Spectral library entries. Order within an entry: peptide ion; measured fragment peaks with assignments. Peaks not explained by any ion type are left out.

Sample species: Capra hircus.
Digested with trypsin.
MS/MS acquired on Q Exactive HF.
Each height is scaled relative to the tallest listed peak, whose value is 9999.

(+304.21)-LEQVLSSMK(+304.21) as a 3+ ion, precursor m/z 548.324
```
(101.071 2725) <immonium Q>;
(102.056 1323) <immonium E>;
(104.053 1679) <immonium M>;
(305.210 3430) <tag ion>;
(390.299 472) <a(1)>;
(418.293 5494) <b(1)>;
(451.315 7169) <y(1)>;
(519.342 600) <a(2)>;
(582.359 1004) <y(2)>;
(647.408 1013) <a(3)>;
(669.396 1203) <y(3)>;
(675.394 9999) <b(3)>;
(738.409 503) <y(4)-18>;
(756.420 2162) <y(4)>;
(757.436 731) <b(4)-17>;
(774.461 3823) <b(4)>;
(869.512 805) <y(5)>
```
Certainty: 0.99

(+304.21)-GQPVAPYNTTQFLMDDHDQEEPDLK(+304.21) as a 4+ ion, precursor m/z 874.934
```
(101.071 438) <immonium Q>;
(110.071 1196) <immonium H>;
(136.076 709) <immonium Y>;
(169.097 299) <int(AP)>;
(169.134 1710) <int(PV-28)>;
(185.092 602) <int(PD-28)>;
(197.129 301) <int(PV)>;
(198.086 280) <int(NT-18)>;
(213.087 944) <int(PD)>;
(216.099 581) <int(NT)>;
(230.113 634) <int(TQ)>;
(233.129 1800) <int(PY-28)>;
(253.094 424) <int(DH)>;
(261.124 943) <int(PY)>;
(268.165 352) <int(PVA)>;
(305.210 343) <tag ion>;
(362.230 1429) <b(1)>;
(375.166 1302) <int(PYN)>;
(379.733 246) <y(4)-18^2>;
(388.741 676) <y(4)^2>;
(451.313 2149) <y(1)>;
(462.293 1373) <a(2)>;
(476.215 309) <int(PYNT)>;
(490.289 9999) <b(2)>;
(564.399 1664) <y(2)>;
(587.340 693) <b(3)>;
(658.419 1066) <a(4)>;
(679.426 667) <y(3)>;
(686.410 2834) <b(4)>;
(729.456 513) <a(5)>;
(757.448 5170) <b(5)>;
(776.478 2281) <y(4)>;
(905.529 332) <y(5)>;
(1017.569 605) <b(7)>;
(1277.642 286) <y(8)>
```
Certainty: 0.99